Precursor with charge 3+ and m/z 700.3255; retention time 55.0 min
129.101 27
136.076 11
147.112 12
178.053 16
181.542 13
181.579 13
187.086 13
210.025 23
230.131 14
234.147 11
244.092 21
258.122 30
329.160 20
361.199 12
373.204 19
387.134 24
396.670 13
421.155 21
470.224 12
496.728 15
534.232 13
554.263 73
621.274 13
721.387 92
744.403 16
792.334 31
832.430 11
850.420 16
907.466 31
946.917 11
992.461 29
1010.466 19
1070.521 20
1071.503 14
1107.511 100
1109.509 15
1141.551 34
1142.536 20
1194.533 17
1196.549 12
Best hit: DQKPYC[Carbamidomethyl]ISPC[Carbamidomethyl]EPGFSVSK 99%
Calculated monoisotopic mass: 2097.9500 Da
Bonds covered: 9 of 17
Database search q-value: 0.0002
From protein: Mucin-17 (MUC17, Q685J3)
Protein's organism: Homo sapiens
Measured neutral mass: 2097.955 Da
Residues whose order the peaks leave open: D1-Q2, K3-C6, P12-V16
Annotated peaks: 129.101 y1-H2O+, 136.076 immonium Y, 147.112 y1+, 234.147 y2+, 244.092 b2+, 361.199 y7++, 387.134 internal-PC[Carbamidomethyl]E, 396.670 b6++, 421.155 internal-PYC[Carbamidomethyl], 496.728 b8++, 554.263 y10++, 721.387 y7+, 792.334 b6+, 832.430 y8-H2O+, 850.420 y8+, 992.461 b8+, 1010.466 y9+, 1071.503 b9-H2O+, 1107.511 y10+, 1194.533 y11+

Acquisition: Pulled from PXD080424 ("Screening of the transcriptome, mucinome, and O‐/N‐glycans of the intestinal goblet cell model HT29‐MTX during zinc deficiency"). Sample organism: Homo sapiens. The digesting enzyme was trypsin. Tandem mass spectra were obtained on Orbitrap Eclipse by means of HCD fragmentation.